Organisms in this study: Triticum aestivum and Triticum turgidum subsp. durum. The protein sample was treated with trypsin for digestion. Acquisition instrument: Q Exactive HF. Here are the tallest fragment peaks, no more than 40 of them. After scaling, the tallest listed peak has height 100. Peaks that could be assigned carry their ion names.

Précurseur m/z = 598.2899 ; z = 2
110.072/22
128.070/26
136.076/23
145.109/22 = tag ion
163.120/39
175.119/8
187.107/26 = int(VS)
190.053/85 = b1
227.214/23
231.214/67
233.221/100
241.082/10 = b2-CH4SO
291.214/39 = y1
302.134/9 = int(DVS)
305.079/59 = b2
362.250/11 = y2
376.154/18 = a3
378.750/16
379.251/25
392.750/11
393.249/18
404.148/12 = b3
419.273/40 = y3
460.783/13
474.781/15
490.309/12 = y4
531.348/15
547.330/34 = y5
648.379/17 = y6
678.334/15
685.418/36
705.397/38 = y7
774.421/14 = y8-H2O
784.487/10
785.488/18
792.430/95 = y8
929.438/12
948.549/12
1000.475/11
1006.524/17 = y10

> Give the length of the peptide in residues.
11 residues in total.

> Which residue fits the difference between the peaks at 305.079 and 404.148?
The gap amounts to 99.069; the matching residue is valine (V) at residue mass 99.068.

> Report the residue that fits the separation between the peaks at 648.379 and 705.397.
The residue mass of glycine (G) is 57.021, which matches the gap of 57.018.

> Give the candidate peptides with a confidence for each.
[Acetyl]-M[Oxidation]DVSGTGAGAK[iTRAQ4plex]
Estimated confidence: 99%
Runners-up: nothing close

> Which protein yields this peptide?
Histone H2A (TRITD_4Av1G046380, A0A9R0S6Y7, Triticum turgidum), residues 1 to 11; the same sequence is also encoded elsewhere (other genes: 5).